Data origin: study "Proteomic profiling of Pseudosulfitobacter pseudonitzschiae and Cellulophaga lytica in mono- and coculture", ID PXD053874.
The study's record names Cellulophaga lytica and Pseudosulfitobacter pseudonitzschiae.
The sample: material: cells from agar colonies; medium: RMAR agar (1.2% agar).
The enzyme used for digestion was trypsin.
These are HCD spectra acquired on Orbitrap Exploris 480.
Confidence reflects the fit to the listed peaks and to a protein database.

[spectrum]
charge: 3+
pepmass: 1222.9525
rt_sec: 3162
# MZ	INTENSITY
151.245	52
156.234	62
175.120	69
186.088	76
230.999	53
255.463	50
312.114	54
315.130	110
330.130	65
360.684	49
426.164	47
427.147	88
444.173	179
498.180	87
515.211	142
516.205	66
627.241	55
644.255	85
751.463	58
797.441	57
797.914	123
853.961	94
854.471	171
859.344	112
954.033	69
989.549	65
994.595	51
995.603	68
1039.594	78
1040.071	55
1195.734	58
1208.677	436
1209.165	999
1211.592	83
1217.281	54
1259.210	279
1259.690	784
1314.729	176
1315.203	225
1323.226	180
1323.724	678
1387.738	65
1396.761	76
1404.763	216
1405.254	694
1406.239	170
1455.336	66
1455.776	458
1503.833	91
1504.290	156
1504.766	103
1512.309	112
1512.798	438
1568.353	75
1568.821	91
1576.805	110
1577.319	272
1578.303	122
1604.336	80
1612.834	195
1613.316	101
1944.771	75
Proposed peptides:
1. ANEEAENTYQTPLEVATVIANVAEDENPPLRIR (prob. 90%)
PTMs: none; Elemental formula: C157H252N44O57; Taxon: Cellulophaga lytica; Stretches of unproven order: A1-N2, N7-T8, P12-V15, T17-V18, A20-D25, E26-I32
Fragment matches: 175.120 y1 | 186.088 b2 | 315.130 b3 | 330.130 internal-EEA | 426.164 b4-H2O | 427.147 b4-NH3 | 444.173 b4 | 498.180 b5-NH3 | 515.211 b5 | 627.241 b6-NH3 | 644.255 b6 | 797.441 y14^2 | 853.961 y15^2 | 859.344 b8 | 954.033 y17^2 | 989.549 y18^2 | 994.595 y8 | 1208.677 y22^2 | 1217.281 parent-NH3^3 | 1259.210 y23^2 | 1314.729 y24-NH3^2 | 1323.226 y24^2 | 1404.763 y25^2 | 1405.254 y25^2 isotope | 1504.766 y13-H2O | 1512.309 y27^2 | 1576.805 y28^2 | 1577.319 y28^2 isotope